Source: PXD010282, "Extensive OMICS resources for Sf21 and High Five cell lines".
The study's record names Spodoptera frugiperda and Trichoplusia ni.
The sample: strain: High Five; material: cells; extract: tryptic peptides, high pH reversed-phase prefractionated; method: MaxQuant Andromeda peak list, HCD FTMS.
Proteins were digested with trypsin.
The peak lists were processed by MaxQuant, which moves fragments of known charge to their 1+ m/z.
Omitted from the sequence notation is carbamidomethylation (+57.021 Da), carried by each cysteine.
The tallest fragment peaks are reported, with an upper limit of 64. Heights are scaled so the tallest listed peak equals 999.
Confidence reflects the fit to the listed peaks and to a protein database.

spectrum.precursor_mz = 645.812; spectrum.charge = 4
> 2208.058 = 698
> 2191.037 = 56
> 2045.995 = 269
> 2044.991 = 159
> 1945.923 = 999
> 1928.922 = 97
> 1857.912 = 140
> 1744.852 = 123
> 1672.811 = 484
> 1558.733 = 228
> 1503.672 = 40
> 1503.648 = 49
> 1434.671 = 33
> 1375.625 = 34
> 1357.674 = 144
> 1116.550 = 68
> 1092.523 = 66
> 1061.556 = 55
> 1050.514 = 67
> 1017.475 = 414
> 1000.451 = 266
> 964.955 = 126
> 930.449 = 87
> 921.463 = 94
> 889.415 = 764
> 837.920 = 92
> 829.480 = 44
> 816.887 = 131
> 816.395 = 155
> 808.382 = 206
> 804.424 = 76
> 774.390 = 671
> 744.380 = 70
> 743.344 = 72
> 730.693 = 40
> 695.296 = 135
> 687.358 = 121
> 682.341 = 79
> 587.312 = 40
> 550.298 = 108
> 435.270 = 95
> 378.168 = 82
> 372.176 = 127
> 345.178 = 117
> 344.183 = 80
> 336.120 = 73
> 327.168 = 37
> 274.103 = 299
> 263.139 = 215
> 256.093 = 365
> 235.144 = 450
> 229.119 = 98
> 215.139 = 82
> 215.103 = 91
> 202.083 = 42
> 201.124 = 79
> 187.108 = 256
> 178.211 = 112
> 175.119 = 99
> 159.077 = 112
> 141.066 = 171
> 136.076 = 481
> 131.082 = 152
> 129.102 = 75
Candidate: GTDVYVSNLKEEEVQN[+0.9840]SHDFIR - 0.99
Elemental formula: C111H170N30O41 | Backbone bonds with an ion: 16 of 21 | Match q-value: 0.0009 | Protein: Protein claret segregational-like (LOC113506225, A0A7E5WVL1) | Order not fixed by the main ion series: G1-T2, S7-N8, F20-I21
Annotation:
* 175.119 = y1
* 435.270 = y3
* 550.298 = y4
* 687.358 = y5
* 344.183 = y5(2+)
* 774.390 = y6
* 889.415 = y7
* 1017.475 = y8
* 1116.550 = y9
* 1503.672 = y12
* 816.395 = y13(2+)
* 1744.852 = y14
* 1945.923 = y16
* 2044.991 = y17
* 682.341 = y17(3+)
* 2208.058 = y18
* 159.077 = b2
* 274.103 = b3
* 1000.451 = y8-NH3
* 964.955 = y16-NH3(2+)
* 2191.037 = y18-NH3
* 141.066 = b2-H2O
* 256.093 = b3-H2O
* 131.082 = a2
* 187.108 = internal VS
* 201.124 = internal EV-CO
* 202.083 = internal SN
* 215.103 = internal DV
* 229.119 = internal EV
* 235.144 = internal VY-CO
* 263.139 = internal VY
* 378.168 = internal DVY
* 136.076 = immonium Y
* 2045.995 = y17 iso1